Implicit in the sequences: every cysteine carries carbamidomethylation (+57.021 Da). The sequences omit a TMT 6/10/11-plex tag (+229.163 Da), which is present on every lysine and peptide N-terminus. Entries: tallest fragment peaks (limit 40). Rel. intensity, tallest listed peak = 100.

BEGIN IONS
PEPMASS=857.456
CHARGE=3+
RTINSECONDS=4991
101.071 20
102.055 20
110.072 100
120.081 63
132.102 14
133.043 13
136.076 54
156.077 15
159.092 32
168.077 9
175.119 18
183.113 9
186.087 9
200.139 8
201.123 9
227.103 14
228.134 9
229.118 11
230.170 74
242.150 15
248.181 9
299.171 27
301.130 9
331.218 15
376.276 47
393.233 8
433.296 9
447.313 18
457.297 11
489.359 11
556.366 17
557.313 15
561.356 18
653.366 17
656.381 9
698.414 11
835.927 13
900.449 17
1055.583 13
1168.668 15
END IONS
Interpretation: NLVWNAGALHYSDEVEIIQGL - probable
Calculated mass: 2569.3379 Da
Explained intensity: 56%
Backbone bonds with an ion: 8 of 20
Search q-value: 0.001
Protein match: Collagen alpha-1(VI) chain (COL6A1, P12109)
Protein positions: 83-103
Taxon: Homo sapiens
Measured neutral mass: 2569.346 Da
Peptide ends: one end was not made by the enzyme
Peak identities: immonium Q (101.07), immonium E (102.06), immonium H (110.07), y1 (132.10), immonium Y (136.08), immonium W (159.09), intact tag (230.17), GAL internal (242.15), y3-H2O (299.17), b2 (457.30), b3 (556.37), b10++ (653.37), b13++ (835.93), b14++ (900.45), b8 (1055.58), b9 (1168.67)

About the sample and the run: This sample is of Homo sapiens origin. Conditions of this sample: run type: fraction series; material: corneal stroma tissue (surgical lenticule); clinical group: myopia; tmt channels: low myopia (3 pools) and high myopia (3 pools); fraction: fraction 8. Enzymatic digestion was performed using trypsin. Setup: Q Exactive, HCD.